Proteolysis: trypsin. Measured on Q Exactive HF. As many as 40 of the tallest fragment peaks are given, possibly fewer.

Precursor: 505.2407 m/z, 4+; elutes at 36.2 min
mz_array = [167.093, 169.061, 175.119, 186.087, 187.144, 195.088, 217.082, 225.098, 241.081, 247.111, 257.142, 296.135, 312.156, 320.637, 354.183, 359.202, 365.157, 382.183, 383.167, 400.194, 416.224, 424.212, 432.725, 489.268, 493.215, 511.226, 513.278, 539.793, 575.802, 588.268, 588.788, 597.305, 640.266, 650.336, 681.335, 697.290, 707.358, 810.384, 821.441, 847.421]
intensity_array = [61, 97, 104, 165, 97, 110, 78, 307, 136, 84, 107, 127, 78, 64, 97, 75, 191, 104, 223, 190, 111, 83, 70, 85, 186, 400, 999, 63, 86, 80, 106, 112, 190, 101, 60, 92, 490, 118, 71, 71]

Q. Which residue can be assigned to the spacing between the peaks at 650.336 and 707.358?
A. Gap of 57.022 observed, consistent with residue mass 57.021 for glycine (G).

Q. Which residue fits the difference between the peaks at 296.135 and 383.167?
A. A gap of 87.032 fits serine (S), residue mass 87.032.

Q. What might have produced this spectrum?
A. HSASQEGQDTIR(+0.98)GHPGPSR
Match confidence: 0.90

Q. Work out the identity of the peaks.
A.
y1: 175.119
y3: 359.202
y4: 416.224
y5: 513.278
y5(2+): 257.142
y6: 650.336
y7: 707.358
y7(2+): 354.183
y8(2+): 432.725
y9(2+): 489.268
y10(2+): 539.793
y11(2+): 597.305
b2: 225.098
b3: 296.135
b4: 383.167
b5: 511.226
b6: 640.266
b6(2+): 320.637
b7: 697.290
y8-NH3: 847.421
y8-NH3(2+): 424.212
y11-NH3(2+): 588.788
y13-NH3(2+): 681.335
b4-H2O: 365.157
b5-H2O: 493.215
b5-H2O(2+): 247.111
int. GH-CO: 167.093
int. GQ: 186.087
int. GH: 195.088
int. DT: 217.082